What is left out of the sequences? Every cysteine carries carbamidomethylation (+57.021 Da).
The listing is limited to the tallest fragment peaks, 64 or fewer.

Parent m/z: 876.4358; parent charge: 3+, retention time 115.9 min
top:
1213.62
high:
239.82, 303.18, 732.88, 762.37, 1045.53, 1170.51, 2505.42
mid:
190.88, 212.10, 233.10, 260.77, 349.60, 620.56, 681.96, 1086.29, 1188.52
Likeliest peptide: TPQPSQFDAESILPAPSVTGSVDGAR - low
Observed mass: 2626.286 Da
Matched peaks:
| m/z | ion |
|---|---|
| 1213.62 | y13 |
| 1045.53 | y11 |
| 762.37 | y8 |
| 1170.51 | b11-H2O |
| 303.18 | y3 |
| 1188.52 | b11 |

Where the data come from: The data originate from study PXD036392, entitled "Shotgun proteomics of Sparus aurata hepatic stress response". Source organism: Sparus aurata. The sample: material: liver; trial: overcrowding; time: 54 days. The digesting enzyme was trypsin. Recorded on Q Exactive.